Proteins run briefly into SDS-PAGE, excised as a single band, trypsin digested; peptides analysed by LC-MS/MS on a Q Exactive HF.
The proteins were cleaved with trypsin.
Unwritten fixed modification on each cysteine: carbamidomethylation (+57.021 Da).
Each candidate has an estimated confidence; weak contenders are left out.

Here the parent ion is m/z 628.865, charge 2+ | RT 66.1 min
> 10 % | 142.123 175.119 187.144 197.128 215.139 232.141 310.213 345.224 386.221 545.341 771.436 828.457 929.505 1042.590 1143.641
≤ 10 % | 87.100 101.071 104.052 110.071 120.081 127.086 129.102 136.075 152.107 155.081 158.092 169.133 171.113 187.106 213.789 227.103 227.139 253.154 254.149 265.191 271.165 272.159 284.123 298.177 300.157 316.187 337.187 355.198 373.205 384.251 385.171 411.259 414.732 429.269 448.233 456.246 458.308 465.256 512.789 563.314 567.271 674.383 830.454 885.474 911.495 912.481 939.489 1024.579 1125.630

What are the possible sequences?
ITLTGPESIIGR (99%)

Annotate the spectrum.
175.119 [y1], 232.141 [y2], 345.224 [y3], 458.308 [y4], 545.341 [y5], 674.383 [y6], 771.436 [y7], 386.221 [y7^2+], 828.457 [y8], 414.732 [y8^2+], 929.505 [y9], 465.256 [y9^2+], 1042.590 [y10], 1143.641 [y11], 215.139 [b2], 429.269 [b4], 158.092 [y1-NH3], 911.495 [y9-H2O], 912.481 [y9-NH3], 456.246 [y9-H2O^2+], 1024.579 [y10-H2O], 512.789 [y10-H2O^2+], 1125.630 [y11-H2O], 563.314 [y11-H2O^2+], 197.128 [b2-H2O], 310.213 [b3-H2O], 411.259 [b4-H2O], 187.144 [a2], 127.086 [int(GP-CO)], 155.081 [int(GP)], 171.113 [int(IG)], 227.103 [int(PE)], 254.149 [int(LTG-H2O)], 272.159 [int(LTG)], 284.123 [int(GPE)], 298.177 [int(TLT-H2O)], 316.187 [int(TLT)], 373.205 [int(TLTG)], 385.171 [int(TGPE)]

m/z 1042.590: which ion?
The ion y10 gives the peak at m/z 1042.590; it corresponds to the last 10 residues (LTGPESIIGR), charge 1+.